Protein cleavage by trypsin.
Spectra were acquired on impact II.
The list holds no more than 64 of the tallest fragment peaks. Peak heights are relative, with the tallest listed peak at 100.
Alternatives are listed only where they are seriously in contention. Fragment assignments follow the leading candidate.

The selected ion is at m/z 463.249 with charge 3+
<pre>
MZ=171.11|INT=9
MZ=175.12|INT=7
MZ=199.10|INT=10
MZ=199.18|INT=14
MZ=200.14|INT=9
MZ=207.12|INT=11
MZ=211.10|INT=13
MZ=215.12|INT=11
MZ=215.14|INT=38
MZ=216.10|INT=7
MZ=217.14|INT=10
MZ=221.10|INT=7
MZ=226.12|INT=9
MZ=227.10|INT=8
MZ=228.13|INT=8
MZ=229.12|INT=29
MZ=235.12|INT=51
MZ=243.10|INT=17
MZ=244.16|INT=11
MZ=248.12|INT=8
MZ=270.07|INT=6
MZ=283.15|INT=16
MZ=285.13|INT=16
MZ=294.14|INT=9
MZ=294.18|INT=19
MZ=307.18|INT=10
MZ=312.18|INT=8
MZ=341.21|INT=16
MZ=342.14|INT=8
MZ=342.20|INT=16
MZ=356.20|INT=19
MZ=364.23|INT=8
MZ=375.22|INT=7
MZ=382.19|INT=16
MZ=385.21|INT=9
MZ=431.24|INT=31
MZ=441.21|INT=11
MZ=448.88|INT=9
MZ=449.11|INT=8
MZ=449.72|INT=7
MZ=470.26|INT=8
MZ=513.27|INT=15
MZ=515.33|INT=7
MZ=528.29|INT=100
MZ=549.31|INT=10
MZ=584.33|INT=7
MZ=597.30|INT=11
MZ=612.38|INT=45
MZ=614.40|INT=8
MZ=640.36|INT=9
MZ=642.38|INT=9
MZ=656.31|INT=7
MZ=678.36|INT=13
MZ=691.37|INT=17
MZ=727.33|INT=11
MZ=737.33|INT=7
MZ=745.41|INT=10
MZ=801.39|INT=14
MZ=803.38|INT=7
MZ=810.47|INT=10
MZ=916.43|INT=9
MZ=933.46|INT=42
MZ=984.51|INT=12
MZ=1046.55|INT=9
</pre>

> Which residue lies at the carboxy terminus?
Lysine, written K.

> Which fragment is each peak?
294.18 [y(2)], 431.24 [y(3)], 528.29 [y(4)], 691.37 [y(5)], 933.46 [y(7)], 1046.55 [y(8)], 229.12 [b(2)], 342.20 [b(3)], 916.43 [y(7)-NH3], 356.20 [internal LNQ], 382.19 [internal PHF]

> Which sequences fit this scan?
1) VEILNQYPHFK [0.99]

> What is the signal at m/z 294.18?
It is y(2) at m/z 294.18: the last 2 residues (FK), charge 1+.

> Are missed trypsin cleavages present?
No site was missed.